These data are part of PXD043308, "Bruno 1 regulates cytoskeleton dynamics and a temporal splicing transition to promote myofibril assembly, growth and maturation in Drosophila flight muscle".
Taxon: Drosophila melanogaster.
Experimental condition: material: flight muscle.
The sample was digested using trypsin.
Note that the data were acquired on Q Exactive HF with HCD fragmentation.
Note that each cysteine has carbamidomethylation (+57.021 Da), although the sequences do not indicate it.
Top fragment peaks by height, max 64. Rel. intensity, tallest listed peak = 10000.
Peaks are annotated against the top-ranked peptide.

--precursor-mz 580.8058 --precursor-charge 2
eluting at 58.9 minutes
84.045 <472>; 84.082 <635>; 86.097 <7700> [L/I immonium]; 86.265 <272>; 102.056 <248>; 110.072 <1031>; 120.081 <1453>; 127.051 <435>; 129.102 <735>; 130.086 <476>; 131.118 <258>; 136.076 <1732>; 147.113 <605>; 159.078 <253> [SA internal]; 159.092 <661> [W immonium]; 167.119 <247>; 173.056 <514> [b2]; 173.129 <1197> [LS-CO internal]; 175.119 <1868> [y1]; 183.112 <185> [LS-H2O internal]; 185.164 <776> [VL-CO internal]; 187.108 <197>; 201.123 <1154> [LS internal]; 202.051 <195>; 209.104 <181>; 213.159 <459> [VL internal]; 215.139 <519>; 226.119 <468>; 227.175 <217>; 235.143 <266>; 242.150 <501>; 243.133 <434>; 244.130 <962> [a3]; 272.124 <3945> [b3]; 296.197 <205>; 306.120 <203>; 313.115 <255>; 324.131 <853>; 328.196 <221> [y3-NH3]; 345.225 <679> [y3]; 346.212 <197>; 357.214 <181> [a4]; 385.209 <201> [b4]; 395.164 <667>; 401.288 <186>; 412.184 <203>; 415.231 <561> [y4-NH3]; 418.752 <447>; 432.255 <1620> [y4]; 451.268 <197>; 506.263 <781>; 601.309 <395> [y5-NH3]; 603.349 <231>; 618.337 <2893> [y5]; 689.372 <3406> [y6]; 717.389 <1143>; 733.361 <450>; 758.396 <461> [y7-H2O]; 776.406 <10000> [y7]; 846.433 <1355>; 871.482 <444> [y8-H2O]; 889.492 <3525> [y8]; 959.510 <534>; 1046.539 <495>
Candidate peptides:
1. GDVLSAWSGIR [99%]
Modifications: none | Chemical formula: C51H81N15O16 | Explained intensity: 69% | Source protein: Glycerol-3-phosphate dehydrogenase (Gpo1, Q7K569) | Taxon: Drosophila melanogaster | Observed mass: 1159.597 Da | Residues whose order the peaks leave open: G1-D2, G9-I10